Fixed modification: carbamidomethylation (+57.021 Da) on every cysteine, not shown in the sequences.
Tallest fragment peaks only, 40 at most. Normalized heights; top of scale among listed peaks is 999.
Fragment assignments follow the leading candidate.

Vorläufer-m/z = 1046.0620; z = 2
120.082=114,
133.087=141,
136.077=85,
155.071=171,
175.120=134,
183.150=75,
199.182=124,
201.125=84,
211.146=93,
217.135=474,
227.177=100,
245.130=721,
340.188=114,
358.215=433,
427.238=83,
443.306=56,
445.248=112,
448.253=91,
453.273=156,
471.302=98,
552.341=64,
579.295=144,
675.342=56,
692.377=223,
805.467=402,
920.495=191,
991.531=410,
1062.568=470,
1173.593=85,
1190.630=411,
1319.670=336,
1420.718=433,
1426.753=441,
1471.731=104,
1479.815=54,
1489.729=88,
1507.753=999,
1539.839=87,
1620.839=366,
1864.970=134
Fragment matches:
* 175.120 = y_1 +R
* 448.253 = y_4 +TTA
* 579.295 = y_5 +M
* 692.377 = y_6 +L
* 805.467 = y_7 +I
* 920.495 = y_8 +D
* 991.531 = y_9 +A
* 1062.568 = y_10 +A
* 1190.630 = y_11 +Q
* 1319.670 = y_12 +E
* 1420.718 = y_13 +T
* 1507.753 = y_14 +S
* 1620.839 = y_15 +L
* 1864.970 = y_17 +PF
* 227.177 = b_2 +IL
* 471.302 = b_4 +PF
* 1173.593 = y_11-NH3
* 1489.729 = y_14-H2O
* 199.182 = a_2
* 443.306 = a_4
* 183.150 = internal LP-CO
* 201.125 = internal LS
* 211.146 = internal LP
* 217.135 = internal PF-CO
* 245.130 = internal PF
* 358.215 = internal LPF
* 445.248 = internal PFLS
* 675.342 = internal PFLSTE
* 120.082 = imm. F
Assignment: ILPFLSTEQAADILMTTAR - almost certain
Molecular formula: C93H155N23O29S; Monoisotopic mass: 2090.1082 Da; Mass error: +0.6 ppm; Matched intensity: 83%; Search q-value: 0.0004; Order taken from the database: P3-F4, T16-A18

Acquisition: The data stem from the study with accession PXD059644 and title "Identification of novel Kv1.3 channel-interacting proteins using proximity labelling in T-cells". Taxon: Homo sapiens. Experimental condition: strain: Jurkat clone E6-1; material: cells; medium: RPMI-1640 with 10% FBS. Proteolytic enzyme: trypsin. Data acquired on Q Exactive. Fragments with a clear isotope pattern were recalculated as singly charged ions.